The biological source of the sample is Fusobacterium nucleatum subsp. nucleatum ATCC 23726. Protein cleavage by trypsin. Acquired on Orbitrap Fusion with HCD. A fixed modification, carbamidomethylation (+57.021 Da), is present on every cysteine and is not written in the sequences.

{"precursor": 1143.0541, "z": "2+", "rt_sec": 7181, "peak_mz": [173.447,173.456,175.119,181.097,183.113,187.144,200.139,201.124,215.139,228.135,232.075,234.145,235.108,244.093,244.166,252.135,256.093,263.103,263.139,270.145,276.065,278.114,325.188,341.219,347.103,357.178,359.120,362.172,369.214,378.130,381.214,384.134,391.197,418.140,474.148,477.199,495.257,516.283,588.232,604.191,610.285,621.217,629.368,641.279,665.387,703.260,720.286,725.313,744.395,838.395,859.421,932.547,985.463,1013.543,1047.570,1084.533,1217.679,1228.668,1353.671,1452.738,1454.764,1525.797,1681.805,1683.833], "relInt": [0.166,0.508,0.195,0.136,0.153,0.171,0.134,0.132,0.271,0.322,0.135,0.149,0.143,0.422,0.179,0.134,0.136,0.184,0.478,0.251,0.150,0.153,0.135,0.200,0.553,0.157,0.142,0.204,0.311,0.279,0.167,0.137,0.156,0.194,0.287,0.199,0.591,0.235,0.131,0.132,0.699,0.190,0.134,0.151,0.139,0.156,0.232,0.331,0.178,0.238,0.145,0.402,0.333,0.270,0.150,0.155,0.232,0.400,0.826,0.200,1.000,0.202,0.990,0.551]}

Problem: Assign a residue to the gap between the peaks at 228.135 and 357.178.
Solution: The two peaks differ by 129.043; this matches glutamate (E), residue mass 129.043.

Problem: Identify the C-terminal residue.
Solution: Lysine (K).

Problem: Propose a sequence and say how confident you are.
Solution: INEDDFVVPTAVFLDN[Deamidated]NFSK - 0.95

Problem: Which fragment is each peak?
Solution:
200.139	a2
228.135	b2
234.145	y2
252.135	int(PTA-H2O)
270.145	int(PTA)
357.178	b3
359.120	int(NED)
362.172	int(DFV)
369.214	int(VPTA)
378.130	int(DDF)
381.214	y3
474.148	int(NEDD)
477.199	int(DDFV)
495.257	y4
516.283	int(PTAVF)
610.285	y5
629.368	int(PTAVFL)
725.313	y6
838.395	y7
985.463	y8
1084.533	y9
1353.671	y12
1452.738	y13

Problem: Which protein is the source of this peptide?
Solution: Thioredoxin family protein (HMPREF0397_0930, D5RCJ5), residues 103 to 122.

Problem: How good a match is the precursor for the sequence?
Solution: Using the theoretical m/z of 1143.0522, one obtains an error of +1.6 ppm.

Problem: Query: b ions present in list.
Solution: b2 and b3.

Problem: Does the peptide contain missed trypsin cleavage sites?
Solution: Missed sites: 0.